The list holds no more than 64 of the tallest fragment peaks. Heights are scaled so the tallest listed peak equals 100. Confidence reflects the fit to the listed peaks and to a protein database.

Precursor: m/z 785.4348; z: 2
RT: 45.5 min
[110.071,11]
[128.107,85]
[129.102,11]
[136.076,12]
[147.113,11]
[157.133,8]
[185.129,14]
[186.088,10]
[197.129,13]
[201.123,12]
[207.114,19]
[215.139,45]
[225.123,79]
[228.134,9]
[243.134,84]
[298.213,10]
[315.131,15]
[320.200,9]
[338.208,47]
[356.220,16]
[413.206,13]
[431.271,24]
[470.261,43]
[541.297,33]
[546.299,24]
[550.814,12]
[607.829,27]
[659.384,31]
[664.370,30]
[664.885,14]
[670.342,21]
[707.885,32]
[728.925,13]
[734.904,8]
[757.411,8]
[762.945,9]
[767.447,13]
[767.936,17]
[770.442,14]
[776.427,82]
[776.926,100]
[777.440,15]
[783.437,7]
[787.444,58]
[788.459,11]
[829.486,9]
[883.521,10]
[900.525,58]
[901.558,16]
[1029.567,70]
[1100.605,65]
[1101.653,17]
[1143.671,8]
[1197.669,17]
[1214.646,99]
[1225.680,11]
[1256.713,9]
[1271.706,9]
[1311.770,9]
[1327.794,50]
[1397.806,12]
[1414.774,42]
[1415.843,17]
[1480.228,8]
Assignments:
| m/z | ion |
|---|---|
| 147.11 | y1 +K |
| 431.27 | y3 +RQ |
| 546.30 | y4 +D |
| 659.38 | y5 +L |
| 787.44 | y6 +Q |
| 900.53 | y7 +L |
| 1029.57 | y8 +E |
| 1100.61 | y9 +A |
| 550.81 | y9++ |
| 1214.65 | y10 +N |
| 607.83 | y10++ |
| 664.37 | y11++ +L |
| 1414.77 | y12 +S |
| 707.89 | y12++ |
| 243.13 | b2 +(+42.01)-LS |
| 356.22 | b3 +L |
| 470.26 | b4 +N |
| 541.30 | b5 +A |
| 670.34 | b6 +E |
| 129.10 | y1-H2O |
| 225.12 | b2-H2O |
| 338.21 | b3-H2O |
| 128.11 | a1 |
| 215.14 | a2 |
| 776.43 | p-H2O++ |
| 776.93 | p-NH3++ |
| 186.09 | int(NA) |
| 201.12 | int(SL) |
| 228.13 | int(LN) |
| 315.13 | int(NAE) |
Call: (+42.01)-LSLNAELQLDRQK (99%)
Modified residues: acetylation on the N-terminus; Formula: C67H116N20O23; Error: +1.8 ppm; Share of listed intensity explained: 74%; Backbone bonds with an ion: 11 of 12; Protein match: Integrin alpha-IIb (ITGA2B, P08514); Position in protein: 533-545; Taxon: Homo sapiens

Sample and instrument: The material is from Homo sapiens. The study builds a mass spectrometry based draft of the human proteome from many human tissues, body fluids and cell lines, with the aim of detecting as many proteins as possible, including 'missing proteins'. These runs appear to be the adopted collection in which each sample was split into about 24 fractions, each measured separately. The peptides result from digestion with trypsin. The peptide ions were fragmented by HCD.